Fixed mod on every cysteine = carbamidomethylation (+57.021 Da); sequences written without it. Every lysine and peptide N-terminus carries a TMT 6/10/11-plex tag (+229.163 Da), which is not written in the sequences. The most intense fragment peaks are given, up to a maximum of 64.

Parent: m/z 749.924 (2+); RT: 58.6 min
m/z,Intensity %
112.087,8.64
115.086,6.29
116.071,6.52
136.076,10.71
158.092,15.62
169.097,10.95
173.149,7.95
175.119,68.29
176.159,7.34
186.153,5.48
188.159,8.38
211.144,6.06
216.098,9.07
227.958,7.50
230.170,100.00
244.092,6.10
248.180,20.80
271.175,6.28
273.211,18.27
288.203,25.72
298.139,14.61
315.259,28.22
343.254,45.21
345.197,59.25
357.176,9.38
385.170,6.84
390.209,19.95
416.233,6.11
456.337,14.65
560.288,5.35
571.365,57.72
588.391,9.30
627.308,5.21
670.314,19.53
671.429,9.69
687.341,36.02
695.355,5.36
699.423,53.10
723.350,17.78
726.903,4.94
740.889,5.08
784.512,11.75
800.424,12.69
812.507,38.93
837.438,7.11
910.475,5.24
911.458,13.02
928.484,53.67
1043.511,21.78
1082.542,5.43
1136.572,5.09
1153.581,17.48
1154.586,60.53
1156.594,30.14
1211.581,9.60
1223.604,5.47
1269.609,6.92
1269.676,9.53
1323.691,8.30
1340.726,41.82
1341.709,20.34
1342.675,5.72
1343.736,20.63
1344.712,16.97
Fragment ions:
* 175.119 = y1 +R
* 390.209 = y3 +SQ
* 687.341 = y6 +PAE
* 800.424 = y7 +L
* 928.484 = y8 +Q
* 1043.511 = y9 +D
* 1156.594 = y10 +I
* 343.254 = b1 +L
* 456.337 = b2 +I
* 571.365 = b3 +D
* 699.423 = b4 +Q
* 812.507 = b5 +L
* 158.092 = y1-NH3
* 670.314 = y6-NH3
* 910.475 = y8-H2O
* 911.458 = y8-NH3
* 315.259 = a1
* 671.429 = a4
* 784.512 = a5
* 169.097 = int(PA)
* 211.144 = int(LP)
* 216.098 = int(SQ)
* 244.092 = int(DQ)
* 298.139 = int(PAE)
* 357.176 = int(IDQ)
* 385.170 = int(PAES)
* 112.087 = imm. R-NH3
* 230.170 = cleaved tag
First choice: LIDQLPAESQR
Estimated confidence: 99%
Not ruled out: none
Molecular formula: C62[13C]4H112N17[15N]O21
Theoretical neutral mass: 1497.8354 Da
Intensity explained: 60%
Bond coverage: 7 of 10
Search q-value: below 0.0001
Observed mass: 1497.833 Da
Residues the ladder does not order: P6-E8, S9-Q10

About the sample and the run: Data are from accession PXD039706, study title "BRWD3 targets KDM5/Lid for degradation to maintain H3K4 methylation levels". The biological source of the sample is Drosophila melanogaster. Conditions of this sample: material: embryos; time: 18-24 h after egg laying; extract: anti-HA immunoprecipitation; mixed conditions: BRWD3-HA IP and Oregon-R control IP, 3 replicates each. The proteins were cleaved with trypsin. The measurements used Orbitrap Fusion as the mass spectrometer and HCD for fragmentation.